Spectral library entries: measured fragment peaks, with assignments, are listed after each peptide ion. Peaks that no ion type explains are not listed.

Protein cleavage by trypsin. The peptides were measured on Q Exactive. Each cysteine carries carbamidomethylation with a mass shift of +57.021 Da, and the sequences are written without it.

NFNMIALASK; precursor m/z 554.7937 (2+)
BEGIN PEAKS
84.0813 / 11 immonium K-NH3
86.0971 / 100 immonium L/I
87.0557 / 9 a1
104.0530 / 8 immonium M
120.0812 / 70 immonium F
129.1022 / 29 y1-H2O
130.0864 / 8 y1-NH3
147.1130 / 18 y1
234.1234 / 54 a2
234.1436 / 7 y2
262.1190 / 11 b2
305.1817 / 8 y3
418.2681 / 8 y4
489.3010 / 9 y5
602.3864 / 6 y6
733.4277 / 11 y7
847.4763 / 26 y8
END PEAKS
Certainty: 99%

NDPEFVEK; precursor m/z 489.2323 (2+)
BEGIN PEAKS
70.0658 / 99 immonium P
72.0813 / 72 immonium V
84.0449 / 34 immonium E-H2O
84.0812 / 63 immonium K-NH3
87.0556 / 53 a1
88.0398 / 49 immonium D
102.0551 / 32 immonium E
120.0807 / 55 immonium F
129.1020 / 78 y1-H2O
130.0864 / 100 y1-NH3
147.1126 / 81 y1
202.0819 / 68 a2
230.0768 / 48 b2
374.6961 / 29 y6^2
522.2908 / 17 y4
651.3298 / 11 y5
748.3889 / 75 y6
END PEAKS
Certainty: 95%

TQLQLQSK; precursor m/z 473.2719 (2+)
BEGIN PEAKS
212.1040 / 10 b2-H2O
213.0875 / 8 b2-NH3
214.1562 / 6 internal QL-CO
230.1144 / 100 b2
234.1452 / 47 y2
242.1517 / 41 internal QL
343.2010 / 6 b3
344.1934 / 10 y3-H2O
345.1777 / 24 y3-NH3
355.2366 / 6 internal LQL
362.2041 / 24 y3
370.2078 / 7 internal QLQ
475.2908 / 49 y4
585.3336 / 9 y5-H2O
586.3206 / 26 y5-NH3
603.3487 / 32 y5
716.4306 / 100 y6
827.4694 / 8 y7-NH3
END PEAKS
Certainty: 99%

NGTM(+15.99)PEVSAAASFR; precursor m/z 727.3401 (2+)
BEGIN PEAKS
172.0717 / 2 b2
175.1195 / 3 y1
199.1091 / 2 internal PE-CO
227.1033 / 8 internal PE
231.0794 / 4 internal TM(+15.99)-H2O
249.0912 / 2 internal TM(+15.99)
255.1100 / 26 b3-H2O
273.1196 / 9 b3
402.1451 / 18 b4-H2O
409.2174 / 2 y3
420.1555 / 3 b4
480.2563 / 3 y4
551.2921 / 4 y5
622.3300 / 4 y6
695.3437 / 3 prec-CH4SO^2
695.8446 / 3 prec-CH4SO^2+i
709.3599 / 24 y7
808.4348 / 18 y8
937.4717 / 4 y9
1034.5288 / 100 y10
1117.5699 / 8 y11-CH4SO
END PEAKS
Certainty: 99%